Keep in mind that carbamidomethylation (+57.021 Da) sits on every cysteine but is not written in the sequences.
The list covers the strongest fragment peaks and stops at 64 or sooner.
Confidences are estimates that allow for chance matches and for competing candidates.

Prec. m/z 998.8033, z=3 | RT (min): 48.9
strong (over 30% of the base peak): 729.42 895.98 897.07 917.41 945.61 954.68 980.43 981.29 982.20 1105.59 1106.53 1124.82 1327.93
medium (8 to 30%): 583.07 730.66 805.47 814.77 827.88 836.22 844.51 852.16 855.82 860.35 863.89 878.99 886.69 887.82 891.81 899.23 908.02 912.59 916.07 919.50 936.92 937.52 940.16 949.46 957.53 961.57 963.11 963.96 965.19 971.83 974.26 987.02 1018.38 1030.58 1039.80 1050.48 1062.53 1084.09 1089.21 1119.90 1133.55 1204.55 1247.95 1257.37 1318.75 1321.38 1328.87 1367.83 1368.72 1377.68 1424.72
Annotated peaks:
- y7, 729.42
- y8, 860.35
- y9, 917.41
- y10, 1018.38
- y11, 1105.59
- y12, 1204.55
- y25++, 1327.93
- b17++, 895.98
- b18++, 945.61
- b20++, 1039.80
- b28++, 1424.72
- b20-H2O++, 1030.58
- y15++ or b16-H2O++, 805.47
- y11 M+1, 1106.53
Candidates: {"VAAVCNDASVSHSSNQYVSTGMPTEAALK": 0.90}
Mods: only the fixed ones | Chemical formula: C124H200N36O46S2 | Monoisotopic mass: 2993.3859 Da | Share of listed intensity explained: 38% | Bonds covered: 8 of 28 | Order not fixed by the main ion series: V1-V4, C5-Y17, P23-L28

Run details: Protease used: trypsin. The peptide ions were fragmented by CID. Low-resolution MS/MS; allow 0.5 m/z on fragment masses.